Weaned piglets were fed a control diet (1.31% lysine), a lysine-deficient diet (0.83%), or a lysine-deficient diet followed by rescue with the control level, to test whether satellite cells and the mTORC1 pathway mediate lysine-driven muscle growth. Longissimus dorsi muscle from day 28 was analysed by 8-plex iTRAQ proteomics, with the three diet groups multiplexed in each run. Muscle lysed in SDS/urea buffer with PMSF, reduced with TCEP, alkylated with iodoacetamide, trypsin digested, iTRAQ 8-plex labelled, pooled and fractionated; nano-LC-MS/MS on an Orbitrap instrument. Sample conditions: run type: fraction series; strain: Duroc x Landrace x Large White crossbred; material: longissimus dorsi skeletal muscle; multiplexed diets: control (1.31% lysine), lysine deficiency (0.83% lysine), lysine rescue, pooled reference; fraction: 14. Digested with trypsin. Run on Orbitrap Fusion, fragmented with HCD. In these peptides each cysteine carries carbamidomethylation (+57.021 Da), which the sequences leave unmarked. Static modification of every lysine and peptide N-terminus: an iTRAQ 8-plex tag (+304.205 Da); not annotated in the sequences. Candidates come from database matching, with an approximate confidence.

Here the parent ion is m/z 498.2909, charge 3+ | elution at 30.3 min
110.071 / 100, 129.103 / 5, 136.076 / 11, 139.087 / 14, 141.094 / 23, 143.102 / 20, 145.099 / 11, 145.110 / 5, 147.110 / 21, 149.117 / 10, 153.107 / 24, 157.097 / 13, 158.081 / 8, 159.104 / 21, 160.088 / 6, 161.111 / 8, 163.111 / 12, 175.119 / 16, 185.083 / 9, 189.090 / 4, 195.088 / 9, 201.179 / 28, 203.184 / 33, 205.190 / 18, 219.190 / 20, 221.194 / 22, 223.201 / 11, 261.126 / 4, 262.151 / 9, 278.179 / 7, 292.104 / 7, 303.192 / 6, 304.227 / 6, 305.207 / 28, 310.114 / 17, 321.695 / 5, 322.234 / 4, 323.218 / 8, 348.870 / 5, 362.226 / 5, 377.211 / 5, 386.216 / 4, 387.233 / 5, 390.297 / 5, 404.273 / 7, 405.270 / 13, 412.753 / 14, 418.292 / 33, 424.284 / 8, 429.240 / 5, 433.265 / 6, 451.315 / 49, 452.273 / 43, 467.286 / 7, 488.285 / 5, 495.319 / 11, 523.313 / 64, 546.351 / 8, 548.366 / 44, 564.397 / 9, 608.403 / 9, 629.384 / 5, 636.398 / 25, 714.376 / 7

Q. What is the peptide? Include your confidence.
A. FAIHGDPK (prob. 98%)

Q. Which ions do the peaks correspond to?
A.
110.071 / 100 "Imm-H", 129.103 / 5 "?", 136.076 / 11 "?", 139.087 / 14 "?", 141.094 / 23 "?", 143.102 / 20 "?", 145.099 / 11 "?", 145.110 / 5 "?", 147.110 / 21 "?", 149.117 / 10 "?", 153.107 / 24 "?", 157.097 / 13 "?", 158.081 / 8 "?", 159.104 / 21 "?", 160.088 / 6 "?", 161.111 / 8 "?", 163.111 / 12 "?", 175.119 / 16 "?", 185.083 / 9 "?", 189.090 / 4 "?", 195.088 / 9 "?", 201.179 / 28 "?", 203.184 / 33 "?", 205.190 / 18 "?", 219.190 / 20 "?", 221.194 / 22 "?", 223.201 / 11 "?", 261.126 / 4 "?", 262.151 / 9 "?", 278.179 / 7 "?", 292.104 / 7 "?", 303.192 / 6 "?", 304.227 / 6 "?", 305.207 / 28 "?", 310.114 / 17 "int HGD", 321.695 / 5 "?", 322.234 / 4 "?", 323.218 / 8 "?", 348.870 / 5 "?", 362.226 / 5 "?", 377.211 / 5 "?", 386.216 / 4 "?", 387.233 / 5 "b4++", 390.297 / 5 "?", 404.273 / 7 "?", 405.270 / 13 "?", 412.753 / 14 "?", 418.292 / 33 "?", 424.284 / 8 "a1", 429.240 / 5 "y5++", 433.265 / 6 "?", 451.315 / 49 "y1", 452.273 / 43 "b1", 467.286 / 7 "?", 488.285 / 5 "?", 495.319 / 11 "a2", 523.313 / 64 "b2", 546.351 / 8 "?", 548.366 / 44 "y2", 564.397 / 9 "?", 608.403 / 9 "a3", 629.384 / 5 "?", 636.398 / 25 "b3", 714.376 / 7 "?"

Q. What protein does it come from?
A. Tubulin polymerization-promoting protein family member 3 (TPPP3, A0A8D0TL84), residues 39 to 46.

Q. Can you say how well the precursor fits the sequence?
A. A theoretical m/z of 498.2959 puts the error at -10.1 ppm.

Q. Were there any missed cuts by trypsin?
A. None were missed.